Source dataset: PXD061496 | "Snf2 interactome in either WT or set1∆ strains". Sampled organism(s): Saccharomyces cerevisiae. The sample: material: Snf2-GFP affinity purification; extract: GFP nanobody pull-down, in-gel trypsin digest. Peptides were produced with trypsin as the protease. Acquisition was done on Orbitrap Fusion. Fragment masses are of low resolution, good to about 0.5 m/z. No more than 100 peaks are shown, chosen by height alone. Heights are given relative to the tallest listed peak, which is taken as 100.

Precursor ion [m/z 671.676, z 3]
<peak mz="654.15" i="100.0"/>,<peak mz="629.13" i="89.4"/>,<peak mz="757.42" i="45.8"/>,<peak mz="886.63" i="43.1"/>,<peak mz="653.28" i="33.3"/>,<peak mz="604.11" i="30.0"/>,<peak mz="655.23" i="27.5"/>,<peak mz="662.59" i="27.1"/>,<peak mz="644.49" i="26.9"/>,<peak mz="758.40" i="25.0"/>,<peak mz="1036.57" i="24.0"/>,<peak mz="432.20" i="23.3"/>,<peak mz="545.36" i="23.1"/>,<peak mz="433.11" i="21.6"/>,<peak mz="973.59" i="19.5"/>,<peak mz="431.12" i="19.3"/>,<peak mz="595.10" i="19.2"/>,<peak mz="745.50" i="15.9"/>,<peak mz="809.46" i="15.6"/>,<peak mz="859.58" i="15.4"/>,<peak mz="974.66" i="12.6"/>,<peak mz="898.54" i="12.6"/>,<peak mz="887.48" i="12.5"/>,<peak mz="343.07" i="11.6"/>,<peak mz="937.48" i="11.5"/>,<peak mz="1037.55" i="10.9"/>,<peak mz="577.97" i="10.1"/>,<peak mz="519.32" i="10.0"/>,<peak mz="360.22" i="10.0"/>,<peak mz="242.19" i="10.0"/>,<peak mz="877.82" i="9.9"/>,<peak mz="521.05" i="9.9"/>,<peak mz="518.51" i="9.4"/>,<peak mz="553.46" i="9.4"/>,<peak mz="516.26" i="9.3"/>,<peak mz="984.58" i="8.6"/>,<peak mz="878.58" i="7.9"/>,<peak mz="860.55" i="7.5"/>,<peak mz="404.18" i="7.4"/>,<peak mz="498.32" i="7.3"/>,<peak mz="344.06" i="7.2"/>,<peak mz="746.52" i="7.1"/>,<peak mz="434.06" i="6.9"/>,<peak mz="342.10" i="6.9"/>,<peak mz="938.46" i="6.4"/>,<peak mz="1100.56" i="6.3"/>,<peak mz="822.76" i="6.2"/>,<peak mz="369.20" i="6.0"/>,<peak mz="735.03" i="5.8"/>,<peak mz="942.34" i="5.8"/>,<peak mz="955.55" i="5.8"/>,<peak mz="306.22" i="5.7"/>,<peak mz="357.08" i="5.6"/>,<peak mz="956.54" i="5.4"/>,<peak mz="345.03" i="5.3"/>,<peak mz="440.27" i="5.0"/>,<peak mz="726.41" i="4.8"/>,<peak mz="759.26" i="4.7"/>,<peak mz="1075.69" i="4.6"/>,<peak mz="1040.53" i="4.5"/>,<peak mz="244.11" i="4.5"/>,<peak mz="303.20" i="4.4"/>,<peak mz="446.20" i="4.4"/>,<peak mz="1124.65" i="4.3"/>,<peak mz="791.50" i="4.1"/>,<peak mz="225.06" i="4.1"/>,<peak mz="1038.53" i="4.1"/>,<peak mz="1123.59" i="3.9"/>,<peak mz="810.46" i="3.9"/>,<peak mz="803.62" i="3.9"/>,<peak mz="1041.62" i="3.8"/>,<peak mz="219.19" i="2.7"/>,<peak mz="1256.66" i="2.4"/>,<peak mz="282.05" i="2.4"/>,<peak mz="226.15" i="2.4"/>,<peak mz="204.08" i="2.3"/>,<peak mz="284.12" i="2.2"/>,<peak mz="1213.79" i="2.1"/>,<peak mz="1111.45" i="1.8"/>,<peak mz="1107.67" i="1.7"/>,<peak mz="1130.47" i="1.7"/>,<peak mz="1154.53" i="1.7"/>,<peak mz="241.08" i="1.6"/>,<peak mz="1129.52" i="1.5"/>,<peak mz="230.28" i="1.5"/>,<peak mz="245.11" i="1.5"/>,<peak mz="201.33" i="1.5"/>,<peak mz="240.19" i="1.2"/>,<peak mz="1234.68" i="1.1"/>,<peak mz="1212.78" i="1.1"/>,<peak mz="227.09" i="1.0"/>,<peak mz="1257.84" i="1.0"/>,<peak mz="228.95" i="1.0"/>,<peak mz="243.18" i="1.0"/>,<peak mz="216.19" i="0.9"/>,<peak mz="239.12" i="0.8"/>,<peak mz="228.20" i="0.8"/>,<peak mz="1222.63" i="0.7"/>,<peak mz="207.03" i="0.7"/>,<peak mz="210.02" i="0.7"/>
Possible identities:
- IQKEEEPE[Carbamidomethyl]NNTVIEGVK (0.75)
Neutral mass: 2012.006 Da
Interpreted peaks: 303.20 -> y3, 432.20 -> y4, 545.36 -> y5, 644.49 -> y6, 745.50 -> y7, 859.58 -> y8, 973.59 -> y9, 1256.66 -> y11, 629.13 -> y11^2, 886.63 -> y15^2, 242.19 -> b2, 757.42 -> b6, 1040.53 -> b8, 521.05 -> b8^2, 577.97 -> b9^2, 735.03 -> b12^2, 791.50 -> b13^2, 955.55 -> y9-H2O, 746.52 -> y7+i, 758.40 -> b6+i, 860.55 -> y8+i, 974.66 -> y9+i, 1041.62 -> b8+i, 1257.84 -> y11+i